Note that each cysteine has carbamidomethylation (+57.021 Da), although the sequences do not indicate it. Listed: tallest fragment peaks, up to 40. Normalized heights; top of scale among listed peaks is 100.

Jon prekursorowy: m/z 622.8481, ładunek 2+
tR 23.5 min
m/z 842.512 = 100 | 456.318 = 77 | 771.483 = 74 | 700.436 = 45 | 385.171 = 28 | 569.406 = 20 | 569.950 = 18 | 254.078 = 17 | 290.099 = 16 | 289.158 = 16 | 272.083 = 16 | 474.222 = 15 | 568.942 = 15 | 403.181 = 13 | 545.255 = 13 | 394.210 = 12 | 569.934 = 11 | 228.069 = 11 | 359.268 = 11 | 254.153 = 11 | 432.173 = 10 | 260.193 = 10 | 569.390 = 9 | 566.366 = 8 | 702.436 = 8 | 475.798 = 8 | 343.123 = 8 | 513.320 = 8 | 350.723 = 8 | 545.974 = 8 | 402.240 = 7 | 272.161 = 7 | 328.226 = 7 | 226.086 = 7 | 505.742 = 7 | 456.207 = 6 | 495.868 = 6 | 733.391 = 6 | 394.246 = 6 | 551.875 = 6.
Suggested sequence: DSSIAAMLPVLK
Assignment confidence: 99%
Close rivals: none
PTMs: none | Formula: C55H97N13O17S | Calculated monoisotopic mass: 1243.6846 Da | Error: -2.4 ppm | Source protein: Carboxyl-terminal protease (Amuc_1631, B2UM07) | Organism: Akkermansia muciniphila | Precursor neutral mass: 1243.682 Da | Order not fixed by the main ion series: D1-S3, L11-K12
Ion assignments:
- 260.19: y2
- 359.27: y3
- 456.32: y4
- 569.41: y5
- 700.44: y6
- 350.72: y6(2+)
- 771.48: y7
- 842.51: y8
- 290.10: b3
- 403.18: b4
- 474.22: b5
- 545.26: b6
- 272.08: b3-H2O
- 385.17: b4-H2O
- 456.21: b5-H2O
- 272.16: SIA internal

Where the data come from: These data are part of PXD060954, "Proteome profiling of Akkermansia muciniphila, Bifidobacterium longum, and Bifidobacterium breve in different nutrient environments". The origin of the sample is Akkermansia muciniphila ATCC BAA-835. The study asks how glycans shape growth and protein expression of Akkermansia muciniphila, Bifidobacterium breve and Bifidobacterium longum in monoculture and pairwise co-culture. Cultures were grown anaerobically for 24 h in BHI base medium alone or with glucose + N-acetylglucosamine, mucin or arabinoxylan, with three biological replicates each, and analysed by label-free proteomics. Sample conditions: strain: ATCC BAA-835; treatment: monoculture; medium: BHI base medium; material: cell pellet; time: 24 h. Digestion was done with trypsin. What were the spectra measured on? timsTOF Pro.